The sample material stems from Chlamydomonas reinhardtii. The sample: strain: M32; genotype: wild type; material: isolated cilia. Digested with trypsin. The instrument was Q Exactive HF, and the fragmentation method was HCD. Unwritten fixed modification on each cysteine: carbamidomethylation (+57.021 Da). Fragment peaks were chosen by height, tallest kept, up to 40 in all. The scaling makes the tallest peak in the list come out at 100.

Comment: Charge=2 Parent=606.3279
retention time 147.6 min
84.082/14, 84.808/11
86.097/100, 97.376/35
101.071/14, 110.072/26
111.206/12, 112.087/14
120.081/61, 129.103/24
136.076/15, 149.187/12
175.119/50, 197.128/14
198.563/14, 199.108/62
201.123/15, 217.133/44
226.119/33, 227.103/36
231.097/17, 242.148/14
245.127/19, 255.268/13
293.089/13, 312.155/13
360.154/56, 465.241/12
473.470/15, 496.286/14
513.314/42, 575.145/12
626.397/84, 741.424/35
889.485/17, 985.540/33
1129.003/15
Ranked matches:
1. PEPFDLPQLR (confidence 0.99)
Mods: none
Formula: C56H86N14O16
Mass error: +5.5 ppm
Explained intensity: 69%
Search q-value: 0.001
Precursor neutral mass: 1210.641 Da
Specificity: one end was not made by the enzyme
Order not shown by the fragments: P1-E2, P3-F4, P7-L9
Annotation:
86.097 → imm. L/I
101.071 → imm. Q
112.087 → imm. R-NH3
120.081 → imm. F
175.119 → y1
199.108 → a2
217.133 → int PF-CO
226.119 → int PQ
227.103 → b2
242.148 → int QL
245.127 → int PF
360.154 → int PFD
496.286 → y4-NH3
513.314 → y4
626.397 → y5
741.424 → y6
985.540 → y8